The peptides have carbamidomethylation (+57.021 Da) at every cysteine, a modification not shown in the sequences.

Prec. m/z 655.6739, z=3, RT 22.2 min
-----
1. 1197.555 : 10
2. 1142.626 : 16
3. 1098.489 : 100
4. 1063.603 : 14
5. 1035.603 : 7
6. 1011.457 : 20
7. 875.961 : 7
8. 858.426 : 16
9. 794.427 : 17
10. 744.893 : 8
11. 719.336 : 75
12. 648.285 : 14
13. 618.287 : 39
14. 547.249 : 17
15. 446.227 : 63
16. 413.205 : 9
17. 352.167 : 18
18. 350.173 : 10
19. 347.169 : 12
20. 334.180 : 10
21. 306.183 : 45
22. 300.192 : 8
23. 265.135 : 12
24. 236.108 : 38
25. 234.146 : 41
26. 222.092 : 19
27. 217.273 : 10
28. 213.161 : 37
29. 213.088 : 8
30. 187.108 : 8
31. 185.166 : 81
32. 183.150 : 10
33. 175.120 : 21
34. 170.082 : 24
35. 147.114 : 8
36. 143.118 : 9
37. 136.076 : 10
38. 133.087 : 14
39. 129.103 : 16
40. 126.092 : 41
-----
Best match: K(+86.00)YVIRPYTPISDPDSK, 0.99
PTMs: malonylation on K1 | Formula: C89H137N21O29 | Theoretical neutral mass: 1963.9891 Da | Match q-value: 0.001 | Precursor neutral mass: 1964.000 Da | Residues the ladder does not order: I4-T8, P9-I10, S11-D12, P13-D14
Ions assigned: y1-18 (129.103); Imm-Y (136.076); y1 (147.114); a1 (187.108); y2 (234.146); a2 (350.173); internal PISD (413.205); y4 (446.227); y6 (648.285); y13^2+ (744.893); y14^2+ (794.427); y8 (858.426); y15^2+ (875.961)

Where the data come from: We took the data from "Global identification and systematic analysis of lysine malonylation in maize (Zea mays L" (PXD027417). Organism: Zea mays. Urea extraction of leaf protein, TCA precipitation, trypsin digestion, high-pH reversed-phase fractionation, anti-malonyllysine antibody enrichment; EASY-nLC 1000 nanoLC with Q Exactive Plus, data-dependent MS/MS. Sample conditions: strain: Qingnong-11; material: young leaves; time: four-leaf stage; setting: greenhouse, 25 °C; extract: anti-malonyllysine antibody enrichment of tryptic peptides. The peptides result from digestion with trypsin. The measurements used Q Exactive Plus as the mass spectrometer and HCD for fragmentation.